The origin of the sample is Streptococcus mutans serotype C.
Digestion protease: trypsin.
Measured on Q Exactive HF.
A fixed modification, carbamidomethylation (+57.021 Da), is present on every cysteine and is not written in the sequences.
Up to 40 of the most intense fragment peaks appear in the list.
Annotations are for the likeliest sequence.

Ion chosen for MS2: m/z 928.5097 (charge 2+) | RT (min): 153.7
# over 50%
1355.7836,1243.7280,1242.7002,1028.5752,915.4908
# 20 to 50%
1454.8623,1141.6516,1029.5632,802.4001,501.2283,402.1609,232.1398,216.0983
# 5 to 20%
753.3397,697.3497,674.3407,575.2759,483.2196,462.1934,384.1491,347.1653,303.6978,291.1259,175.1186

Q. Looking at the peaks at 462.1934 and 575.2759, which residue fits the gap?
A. The gap comes to 113.0825. The residue that fits is leucine or isoleucine (L/I), residue mass 113.0841.

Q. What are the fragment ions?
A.
  175.1186 y1 +R
  232.1398 y2 +G
  347.1653 y3 +D
  462.1934 y4 +D
  575.2759 y5 +L
  674.3407 y6 +V
  802.4001 y7 +Q
  915.4908 y8 +L
  1028.5752 y9 +L
  1141.6516 y10 +L
  1242.7002 y11 +T
  1355.7836 y12 +I
  1454.8623 y13 +V
  402.1609 b4
  501.2283 b5 +V
  384.1491 b4-H2O
  483.2196 b5-H2O
  697.3497 b7-H2O
  216.0983 internal SQ

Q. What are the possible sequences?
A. ADSQVITLLLQVLDDGR
Chance of being right: 0.99

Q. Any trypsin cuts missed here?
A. Missed sites: 0.

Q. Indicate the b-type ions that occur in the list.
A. b4 and b5.

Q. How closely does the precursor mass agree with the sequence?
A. The deviation from the calculated m/z of 928.5098 is -0.1 ppm.

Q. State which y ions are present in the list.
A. y1, y2, y3, y4, y5, y6, y7, y8, y9, y10, y11, y12 and y13.